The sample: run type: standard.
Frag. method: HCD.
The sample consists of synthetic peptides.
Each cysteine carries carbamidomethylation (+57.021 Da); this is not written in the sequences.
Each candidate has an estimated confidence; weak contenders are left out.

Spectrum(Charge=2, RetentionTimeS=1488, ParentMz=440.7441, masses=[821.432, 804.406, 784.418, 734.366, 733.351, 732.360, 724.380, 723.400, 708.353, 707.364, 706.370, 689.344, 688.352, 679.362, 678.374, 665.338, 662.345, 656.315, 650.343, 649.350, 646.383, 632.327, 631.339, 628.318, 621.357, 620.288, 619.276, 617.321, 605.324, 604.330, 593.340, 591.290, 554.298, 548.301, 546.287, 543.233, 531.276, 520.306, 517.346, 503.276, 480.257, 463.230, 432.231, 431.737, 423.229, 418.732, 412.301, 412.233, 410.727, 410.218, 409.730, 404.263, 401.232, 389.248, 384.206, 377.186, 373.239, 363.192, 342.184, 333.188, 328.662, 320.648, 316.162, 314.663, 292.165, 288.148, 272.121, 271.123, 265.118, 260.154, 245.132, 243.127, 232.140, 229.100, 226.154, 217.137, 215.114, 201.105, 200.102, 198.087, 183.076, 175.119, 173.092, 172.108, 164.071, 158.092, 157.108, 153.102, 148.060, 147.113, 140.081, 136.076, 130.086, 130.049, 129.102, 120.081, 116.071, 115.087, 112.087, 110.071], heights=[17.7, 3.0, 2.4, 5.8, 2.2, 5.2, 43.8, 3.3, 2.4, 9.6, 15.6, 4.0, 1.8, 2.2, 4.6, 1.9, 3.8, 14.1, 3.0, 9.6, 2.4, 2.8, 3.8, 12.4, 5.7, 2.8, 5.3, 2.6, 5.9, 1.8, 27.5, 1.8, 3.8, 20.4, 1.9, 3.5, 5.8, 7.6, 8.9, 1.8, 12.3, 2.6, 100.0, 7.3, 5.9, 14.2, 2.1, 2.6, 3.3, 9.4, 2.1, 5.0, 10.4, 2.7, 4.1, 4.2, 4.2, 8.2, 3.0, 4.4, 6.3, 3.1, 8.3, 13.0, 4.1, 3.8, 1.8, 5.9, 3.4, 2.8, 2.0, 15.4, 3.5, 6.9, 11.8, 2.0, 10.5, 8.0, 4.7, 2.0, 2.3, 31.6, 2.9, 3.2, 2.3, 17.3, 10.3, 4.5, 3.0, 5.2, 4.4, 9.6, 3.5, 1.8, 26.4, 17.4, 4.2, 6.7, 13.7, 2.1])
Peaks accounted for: 175.119 [y1], 232.140 [y2], 333.188 [y3], 480.257 [y4], 593.340 [y5], 724.380 [y6], 288.148 [b2], 401.232 [b3], 548.301 [b4], 649.350 [b5], 706.370 [b6], 157.108 [y1-H2O], 158.092 [y1-NH3], 215.114 [y2-NH3], 316.162 [y3-NH3], 463.230 [y4-NH3], 271.123 [b2-NH3], 384.206 [b3-NH3], 531.276 [b4-NH3], 631.339 [b5-H2O], 632.327 [b5-NH3], 688.352 [b6-H2O], 689.344 [b6-NH3], 260.154 [a2], 373.239 [a3], 520.306 [a4], 621.357 [a5], 678.374 [a6], 431.737 [p-H2O^2], 432.231 [p-NH3^2], 217.137 [ML-CO internal], 245.132 [ML internal], 112.087 [immonium R-NH3], 120.081 [immonium F]
Best hit: RMLFTGR (0.99)
Modified residues: none
Chemical formula: C38H65N13O9S
Intensity explained: 55%
Backbone bonds with an ion: 6 of 6
Order taken from the database: none